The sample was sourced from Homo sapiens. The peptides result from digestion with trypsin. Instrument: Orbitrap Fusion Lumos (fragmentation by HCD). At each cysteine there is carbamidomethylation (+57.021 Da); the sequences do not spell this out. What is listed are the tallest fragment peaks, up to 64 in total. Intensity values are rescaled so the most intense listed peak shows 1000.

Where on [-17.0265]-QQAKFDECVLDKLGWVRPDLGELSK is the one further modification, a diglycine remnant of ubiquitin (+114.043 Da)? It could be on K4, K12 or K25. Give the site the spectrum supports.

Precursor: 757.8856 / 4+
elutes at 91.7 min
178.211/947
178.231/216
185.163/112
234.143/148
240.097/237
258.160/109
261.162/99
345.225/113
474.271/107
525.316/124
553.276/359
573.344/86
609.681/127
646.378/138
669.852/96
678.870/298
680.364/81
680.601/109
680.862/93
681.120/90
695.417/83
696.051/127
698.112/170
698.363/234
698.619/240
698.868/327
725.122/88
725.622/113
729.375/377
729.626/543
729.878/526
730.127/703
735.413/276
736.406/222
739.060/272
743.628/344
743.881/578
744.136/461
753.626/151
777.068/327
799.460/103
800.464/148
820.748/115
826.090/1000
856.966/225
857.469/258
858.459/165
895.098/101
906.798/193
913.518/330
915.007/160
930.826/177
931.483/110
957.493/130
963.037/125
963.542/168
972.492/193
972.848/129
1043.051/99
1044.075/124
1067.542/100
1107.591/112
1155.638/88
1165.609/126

K4 carries the modification: [-17.0265]-QQAK[+114.0429]FDECVLDKLGWVRPDLGELSK. Take b4 at 553.276, y21³⁺ at 826.090 and y16²⁺ at 913.518: this evidence fits K4 and not K12. There is a fit between b4 at 553.276, y21³⁺ at 826.090 and y16²⁺ at 913.518 and K4, and none between b4 at 553.276, y21³⁺ at 826.090 and y16²⁺ at 913.518 and K25.

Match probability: 99%
Peak annotations: 234.14 y2 | 646.38 y6 | 858.46 y8 | 678.87 y12²⁺ | 735.41 y13²⁺ | 799.46 y14²⁺ | 856.97 y15²⁺ | 913.52 y16²⁺ | 963.04 y17²⁺ | 1043.05 y18²⁺ | 1107.59 y19²⁺ | 777.07 y20³⁺ | 826.09 y21³⁺ | 906.80 y22³⁺ | 698.11 y23⁴⁺ | 730.13 y24⁴⁺ | 240.10 b2 | 553.28 b4 | 669.85 y12-H2O²⁺ | 753.63 p-NH3⁴⁺ | 698.36 y23⁴⁺ 13C | 698.62 y23⁴⁺ 13C2 | 698.87 y23⁴⁺ 13C3 | 857.47 y15²⁺ 13C | 963.54 y17²⁺ 13C